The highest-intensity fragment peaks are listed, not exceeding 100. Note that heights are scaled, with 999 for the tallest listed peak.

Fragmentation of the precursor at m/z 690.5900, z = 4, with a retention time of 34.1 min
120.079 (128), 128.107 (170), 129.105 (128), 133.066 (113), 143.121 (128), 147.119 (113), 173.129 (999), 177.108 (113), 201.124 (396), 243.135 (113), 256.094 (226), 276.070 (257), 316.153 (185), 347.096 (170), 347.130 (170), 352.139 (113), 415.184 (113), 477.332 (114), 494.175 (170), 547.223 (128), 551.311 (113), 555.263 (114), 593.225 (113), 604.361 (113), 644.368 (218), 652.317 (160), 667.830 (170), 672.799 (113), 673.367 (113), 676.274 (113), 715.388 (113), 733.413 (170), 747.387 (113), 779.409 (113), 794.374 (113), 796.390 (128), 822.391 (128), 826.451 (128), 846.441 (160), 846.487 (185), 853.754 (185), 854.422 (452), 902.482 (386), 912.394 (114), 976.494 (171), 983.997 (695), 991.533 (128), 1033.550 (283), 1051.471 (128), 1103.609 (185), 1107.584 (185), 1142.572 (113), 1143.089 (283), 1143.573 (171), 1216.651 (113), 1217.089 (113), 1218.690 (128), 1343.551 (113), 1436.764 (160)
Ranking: {"SIDC[Carbamidomethyl]AFVYSNEKEIGEALEESLKK": "near certain, 99%"}
Formula: C120H191N29O43S | Monoisotopic mass: 2758.3371 Da | Precursor mass error: -2.3 ppm | Share of listed intensity explained: 44% | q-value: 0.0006 | Measured neutral mass: 2758.331 Da | Stretches of unproven order: S1-I2, S9-K12, E13-I14, G15-A17, E20-K24
Matched peaks: immonium F = 120.079 | a2 = 173.129 | b2 = 201.124 | int. EI = 243.135 | b3 = 316.153 | int. DC[Carbamidomethyl]AF = 494.175 | b5 = 547.223 | y5 = 604.361 | y12(2+) = 673.367 | b6-H2O = 676.274 | y6-H2O = 715.388 | y6 = 733.413 | y7 = 846.487 | y22(3+) = 853.754 | y16(2+) = 902.482 | y17(2+) = 983.997 | y18(2+) = 1033.550 | y10 = 1103.609 | y20(2+) = 1142.572

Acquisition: This one is from Opisthorchis viverrini. The digest was prepared with trypsin. Analysis was carried out on TripleTOF 6600.